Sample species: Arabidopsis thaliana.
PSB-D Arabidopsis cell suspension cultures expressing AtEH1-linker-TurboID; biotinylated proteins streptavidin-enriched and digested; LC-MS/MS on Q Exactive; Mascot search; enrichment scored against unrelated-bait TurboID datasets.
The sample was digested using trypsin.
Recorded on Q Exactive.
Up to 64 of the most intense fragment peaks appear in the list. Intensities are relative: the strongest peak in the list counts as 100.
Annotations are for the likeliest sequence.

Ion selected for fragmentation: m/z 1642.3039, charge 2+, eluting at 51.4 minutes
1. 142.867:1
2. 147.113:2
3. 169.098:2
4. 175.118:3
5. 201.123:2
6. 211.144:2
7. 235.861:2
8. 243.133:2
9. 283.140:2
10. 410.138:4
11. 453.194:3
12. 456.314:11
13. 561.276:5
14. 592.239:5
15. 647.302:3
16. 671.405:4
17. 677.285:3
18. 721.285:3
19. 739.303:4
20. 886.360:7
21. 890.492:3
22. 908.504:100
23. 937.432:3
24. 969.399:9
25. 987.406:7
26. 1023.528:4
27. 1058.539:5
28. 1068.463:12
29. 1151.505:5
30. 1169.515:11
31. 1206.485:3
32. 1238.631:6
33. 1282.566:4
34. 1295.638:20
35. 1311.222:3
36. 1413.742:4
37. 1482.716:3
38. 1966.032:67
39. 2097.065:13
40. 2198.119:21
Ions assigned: 147.113 [y1] | 456.314 [y4] | 908.504 [y8] | 1023.528 [y9] | 1238.631 [y11] | 1295.638 [y12] | 1966.032 [y18] | 2097.065 [y19] | 2198.119 [y20] | 410.138 [b3] | 739.303 [b6] | 886.360 [b7] | 987.406 [b8] | 890.492 [y8-H2O] | 592.239 [b5-H2O] | 721.285 [b6-H2O] | 969.399 [b8-H2O] | 1068.463 [b9-H2O] | 1169.515 [b10-H2O] | 201.123 [int. LS] | 211.144 [int. PI] | 453.194 [int. PPEE] | 671.405 [int. PILSFI]
Proposed sequence: MDYLSEFTVTMPILSFIGTNDPPEEPIVK - 90%
Mods: none
Formula: C150H231N31O47S2
Monoisotopic mass: 3282.6080 Da
Precursor mass error: -4.5 ppm
Explained intensity: 86%
Cleavages seen: 13 of 28
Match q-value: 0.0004
Observed mass: 3282.593 Da
Stretches of unproven order: M1-Y3, L4-E6, P12-I17, T19-N20, P22-E25, P26-V28